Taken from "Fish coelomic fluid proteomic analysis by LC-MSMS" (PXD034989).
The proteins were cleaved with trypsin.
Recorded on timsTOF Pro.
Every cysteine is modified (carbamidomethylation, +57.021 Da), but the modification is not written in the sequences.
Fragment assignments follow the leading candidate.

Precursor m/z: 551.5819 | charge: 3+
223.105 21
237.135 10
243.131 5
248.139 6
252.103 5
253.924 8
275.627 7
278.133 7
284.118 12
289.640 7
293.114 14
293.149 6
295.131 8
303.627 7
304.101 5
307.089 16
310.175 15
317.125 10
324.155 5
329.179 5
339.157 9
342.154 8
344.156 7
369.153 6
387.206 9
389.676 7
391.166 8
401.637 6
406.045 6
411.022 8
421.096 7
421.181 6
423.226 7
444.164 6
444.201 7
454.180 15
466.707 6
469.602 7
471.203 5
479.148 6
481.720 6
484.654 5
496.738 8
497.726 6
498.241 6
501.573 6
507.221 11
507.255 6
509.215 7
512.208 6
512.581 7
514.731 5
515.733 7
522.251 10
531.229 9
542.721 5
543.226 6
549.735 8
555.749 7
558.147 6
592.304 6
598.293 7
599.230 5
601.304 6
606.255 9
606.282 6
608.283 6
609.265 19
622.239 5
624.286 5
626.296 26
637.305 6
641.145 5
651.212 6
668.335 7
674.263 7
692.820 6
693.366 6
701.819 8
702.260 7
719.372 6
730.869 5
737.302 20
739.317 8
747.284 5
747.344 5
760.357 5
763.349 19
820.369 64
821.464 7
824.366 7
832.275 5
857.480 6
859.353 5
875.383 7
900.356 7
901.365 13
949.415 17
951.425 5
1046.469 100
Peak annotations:
y(2) +YK: 310.18
y(4) +GM: 498.24
y(5) +Q: 626.30
y(6) +H: 763.35
y(7) +G: 820.37
y(8) +E: 949.42
y(9) +P: 1046.47
y(11)++ +LN: 637.31
y(12)++ +E: 701.82
y(2)-NH3: 293.15
y(5)-NH3: 609.27
y(8)-NH3++: 466.71
y(9)-H2O++: 514.73
y(12)-H2O++: 692.82
a(2): 223.11
internal QGM: 317.13
internal PEGH: 421.18
First choice: SYELNPEGHQGMYK
Confidence: 99%
Mods: none | Molecular formula: C72H105N19O24S | Calculated mass: 1651.7301 Da | Precursor mass error: -3.7 ppm | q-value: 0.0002 | Stretches of unproven order: S1-Y2, L4-N5, G11-M12, Y13-K14